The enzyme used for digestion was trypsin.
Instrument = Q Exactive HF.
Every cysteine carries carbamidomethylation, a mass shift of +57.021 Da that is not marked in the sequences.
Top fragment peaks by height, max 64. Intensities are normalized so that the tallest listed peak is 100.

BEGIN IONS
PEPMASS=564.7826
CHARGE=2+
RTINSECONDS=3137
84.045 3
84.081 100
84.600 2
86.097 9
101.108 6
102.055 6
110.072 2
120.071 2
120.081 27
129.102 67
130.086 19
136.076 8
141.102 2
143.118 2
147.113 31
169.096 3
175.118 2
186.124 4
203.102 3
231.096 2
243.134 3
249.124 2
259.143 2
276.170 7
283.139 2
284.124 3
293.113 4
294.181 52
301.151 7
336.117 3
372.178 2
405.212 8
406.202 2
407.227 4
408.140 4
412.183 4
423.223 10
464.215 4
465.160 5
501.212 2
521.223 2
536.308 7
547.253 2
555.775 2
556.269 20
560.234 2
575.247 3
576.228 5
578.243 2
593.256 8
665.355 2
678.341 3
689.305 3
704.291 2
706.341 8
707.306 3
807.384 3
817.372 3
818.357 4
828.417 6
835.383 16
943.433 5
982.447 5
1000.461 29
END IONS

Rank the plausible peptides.
KGDYEIEFK
Conf.: 0.99

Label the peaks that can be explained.
- 84.045: E-H2O immonium
- 84.081: K-NH3 immonium
- 86.097: L/I immonium
- 101.108: a1
- 102.055: E immonium
- 120.081: F immonium
- 129.102: y1-H2O
- 130.086: y1-NH3
- 136.076: Y immonium
- 147.113: y1
- 169.096: b2-NH3
- 186.124: b2
- 243.134: int(EI)
- 276.170: y2-H2O
- 283.139: b3-H2O
- 284.124: b3-NH3
- 293.113: int(YE)
- 294.181: y2
- 301.151: b3
- 336.117: int(GDY)
- 372.178: int(EIE)
- 405.212: y3-H2O
- 406.202: y3-NH3
- 408.140: int(DYE)
- 423.223: y3
- 464.215: b4
- 465.160: int(GDYE)
- 521.223: int(DYEI)
- 536.308: y4
- 555.775: precursor-H2O²⁺
- 556.269: precursor-NH3²⁺
- 575.247: b5-H2O
- 576.228: b5-NH3
- 593.256: b5
- 665.355: y5
- 678.341: a6
- 689.305: b6-NH3
- 706.341: b6
- 807.384: a7
- 817.372: b7-H2O
- 818.357: b7-NH3
- 828.417: y6
- 835.383: b7
- 943.433: y7
- 982.447: b8
- 1000.461: y8